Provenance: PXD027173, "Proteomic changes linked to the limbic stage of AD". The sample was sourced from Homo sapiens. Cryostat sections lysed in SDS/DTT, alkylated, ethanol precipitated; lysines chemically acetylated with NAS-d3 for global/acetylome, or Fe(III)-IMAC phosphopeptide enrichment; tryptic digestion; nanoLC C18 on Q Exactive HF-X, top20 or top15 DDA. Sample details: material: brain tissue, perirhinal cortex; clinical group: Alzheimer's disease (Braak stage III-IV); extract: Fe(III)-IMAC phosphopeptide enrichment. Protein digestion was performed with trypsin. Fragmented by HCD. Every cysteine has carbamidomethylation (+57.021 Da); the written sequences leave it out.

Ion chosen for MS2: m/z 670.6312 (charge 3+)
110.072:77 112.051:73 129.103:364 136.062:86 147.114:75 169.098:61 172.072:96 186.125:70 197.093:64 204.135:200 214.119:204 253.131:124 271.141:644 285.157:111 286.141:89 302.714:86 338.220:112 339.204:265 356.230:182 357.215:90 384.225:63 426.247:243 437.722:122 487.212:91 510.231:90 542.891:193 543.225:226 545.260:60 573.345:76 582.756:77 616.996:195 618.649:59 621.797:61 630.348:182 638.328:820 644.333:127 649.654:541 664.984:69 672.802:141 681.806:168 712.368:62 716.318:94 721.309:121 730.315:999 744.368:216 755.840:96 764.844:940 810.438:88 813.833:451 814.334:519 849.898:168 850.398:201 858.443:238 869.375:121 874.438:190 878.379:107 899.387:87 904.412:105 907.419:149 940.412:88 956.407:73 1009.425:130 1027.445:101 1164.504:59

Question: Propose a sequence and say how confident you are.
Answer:
1. VNGLPS[+79.9663]PTHSAHCSFYR (prob. 90%)
2. VNGLPSPT[+79.9663]HSAHCSFYR (prob. 10%)

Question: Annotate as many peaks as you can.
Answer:
110.072	H immonium
186.125	a2
197.093	b2-NH3
214.119	b2
253.131	b3-H2O
271.141	b3
285.157	internal NGL
356.230	a4
384.225	b4
582.756	y9^2+
672.802	y11-H2O^2+
681.806	y11^2+
716.318	y12-H3PO4^2+
764.844	y13-H3PO4^2+
813.833	y13^2+
814.334	y13^2+ isotope
849.898	y15-H3PO4^2+
850.398	y15-H3PO4^2+ isotope
869.375	y6
940.412	y7
1027.445	y8
1164.504	y9

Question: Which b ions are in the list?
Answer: b2, b3 and b4.